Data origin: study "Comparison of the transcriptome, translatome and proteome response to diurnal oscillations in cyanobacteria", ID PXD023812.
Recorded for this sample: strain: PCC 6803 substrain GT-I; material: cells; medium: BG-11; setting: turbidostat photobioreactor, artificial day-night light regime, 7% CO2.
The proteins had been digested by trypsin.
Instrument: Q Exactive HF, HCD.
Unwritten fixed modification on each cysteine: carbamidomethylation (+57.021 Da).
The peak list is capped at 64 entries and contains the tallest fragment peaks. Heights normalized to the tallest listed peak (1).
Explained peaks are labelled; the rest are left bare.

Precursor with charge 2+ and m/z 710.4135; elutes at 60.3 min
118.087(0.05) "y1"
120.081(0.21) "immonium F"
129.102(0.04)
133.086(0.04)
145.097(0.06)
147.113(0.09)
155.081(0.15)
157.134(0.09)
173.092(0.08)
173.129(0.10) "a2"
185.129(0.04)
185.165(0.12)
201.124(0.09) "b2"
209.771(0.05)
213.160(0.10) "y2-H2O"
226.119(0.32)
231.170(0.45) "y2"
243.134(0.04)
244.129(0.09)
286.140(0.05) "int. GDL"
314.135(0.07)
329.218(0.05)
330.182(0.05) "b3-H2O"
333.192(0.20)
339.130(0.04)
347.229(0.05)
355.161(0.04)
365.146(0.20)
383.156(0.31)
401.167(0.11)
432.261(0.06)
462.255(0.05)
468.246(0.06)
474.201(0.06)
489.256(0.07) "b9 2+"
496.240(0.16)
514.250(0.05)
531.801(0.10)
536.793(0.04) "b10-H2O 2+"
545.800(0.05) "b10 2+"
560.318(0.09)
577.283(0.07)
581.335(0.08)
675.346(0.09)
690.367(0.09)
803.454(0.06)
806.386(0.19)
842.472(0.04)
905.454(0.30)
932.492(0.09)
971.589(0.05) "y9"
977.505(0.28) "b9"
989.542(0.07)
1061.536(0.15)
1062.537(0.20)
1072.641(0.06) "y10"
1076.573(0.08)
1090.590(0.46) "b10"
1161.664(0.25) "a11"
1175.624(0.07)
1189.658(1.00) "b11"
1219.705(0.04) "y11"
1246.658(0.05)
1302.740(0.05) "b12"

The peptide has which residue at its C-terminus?
Valine, symbol V.

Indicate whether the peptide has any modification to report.
No, none.

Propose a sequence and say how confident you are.
- LSFTSLRGDLVIV (secure)
Likely co-fragmented peptide: ATAIEELIDDSIK, charge 2, m/z 709.37; its peaks: y1 (147.113), b2 (173.092), b3 (244.129), y3 (347.229), y4 (462.255), y5 (577.283), y6 (690.367), y7 (803.454), y8 (932.492), y9 (1061.536)